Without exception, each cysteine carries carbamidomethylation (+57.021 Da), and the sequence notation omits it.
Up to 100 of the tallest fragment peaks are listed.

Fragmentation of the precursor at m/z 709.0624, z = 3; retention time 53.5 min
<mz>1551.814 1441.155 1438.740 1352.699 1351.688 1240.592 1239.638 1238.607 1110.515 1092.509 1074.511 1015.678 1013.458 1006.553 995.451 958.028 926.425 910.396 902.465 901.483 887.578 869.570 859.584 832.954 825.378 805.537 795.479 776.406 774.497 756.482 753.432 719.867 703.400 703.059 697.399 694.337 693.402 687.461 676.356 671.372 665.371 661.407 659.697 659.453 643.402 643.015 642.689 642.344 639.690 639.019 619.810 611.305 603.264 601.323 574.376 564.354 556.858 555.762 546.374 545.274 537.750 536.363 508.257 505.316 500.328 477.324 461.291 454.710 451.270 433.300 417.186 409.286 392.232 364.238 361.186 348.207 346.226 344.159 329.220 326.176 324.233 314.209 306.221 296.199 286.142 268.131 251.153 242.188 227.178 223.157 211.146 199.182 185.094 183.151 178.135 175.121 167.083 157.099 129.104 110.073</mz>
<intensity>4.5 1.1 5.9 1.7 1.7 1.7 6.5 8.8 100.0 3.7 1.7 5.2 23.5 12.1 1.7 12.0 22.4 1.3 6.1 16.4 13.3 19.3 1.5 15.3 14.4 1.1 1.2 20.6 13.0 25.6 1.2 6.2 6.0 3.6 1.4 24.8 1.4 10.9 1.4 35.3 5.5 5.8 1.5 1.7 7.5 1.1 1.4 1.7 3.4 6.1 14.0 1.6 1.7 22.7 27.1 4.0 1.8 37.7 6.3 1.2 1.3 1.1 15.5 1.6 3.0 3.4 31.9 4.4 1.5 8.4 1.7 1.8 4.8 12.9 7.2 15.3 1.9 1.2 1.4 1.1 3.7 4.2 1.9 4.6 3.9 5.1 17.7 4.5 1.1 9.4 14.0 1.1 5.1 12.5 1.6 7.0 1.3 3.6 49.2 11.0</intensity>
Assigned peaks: immonium H = 110.073 | internal PS-CO = 157.099 | internal PS-H2O = 167.083 | y1 = 175.121 | a2 = 183.151 | internal PS = 185.094 | internal II-CO = 199.182 | b2 = 211.146 | internal LH-CO = 223.157 | internal II = 227.178 | internal IK = 242.188 | internal LH = 251.153 | internal PST-H2O = 268.131 | internal PST = 286.142 | internal IIS-H2O = 296.199 | b3-H2O = 306.221 | internal IIS = 314.209 | b3 = 324.233 | internal SIK = 329.220 | y3-NH3 = 344.159 | internal PLH = 348.207 | y3 = 361.186 | internal LHI = 364.238 | internal PSTM = 417.186 | internal HIIS = 451.270 | y7-H2O^2+ = 454.710 | b4 = 461.291 | internal LHII = 477.324 | y4 = 508.257 | y9^2+ = 555.762 | b5 = 574.376 | y15^3+ = 601.323 | internal PSTMW = 603.264 | y10^2+ = 619.810 | y16^3+ = 639.019 | internal PLHIIS = 661.407 | y17^3+ = 671.372 | y11^2+ = 676.356 | b6 = 687.461 | y5 = 694.337 | p-H2O^3+ = 703.059 | p-H2O^3+ isotope = 703.400 | y12^2+ = 719.867 | b7-H2O = 756.482 | b7 = 774.497 | y13^2+ = 776.406 | y6 = 825.378 | y14^2+ = 832.954 | a8 = 859.584 | b8-H2O = 869.570 | b8 = 887.578 | y15^2+ = 901.483 | y7 = 926.425 | y16^2+ = 958.028 | y8-H2O = 995.451 | y17^2+ = 1006.553 | y8 = 1013.458 | b9 = 1015.678 | y9-H2O = 1092.509 | y9 = 1110.515 | y10 = 1238.607 | y11 = 1351.688 | y11 isotope = 1352.699 | y12 = 1438.740 | y13 = 1551.814
Sequences that fit:
1) IPLHIISIKPSTMWFGER [99%]
Error: +4.7 ppm; Explained intensity: 84%; Backbone bonds with an ion: 16 of 17; From protein: Protein artemis (DCLRE1C, Q96SD1); Location: 280-297

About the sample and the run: The origin of the sample is Homo sapiens. Proteins were cut into peptides with trypsin. The fragmentation method was HCD.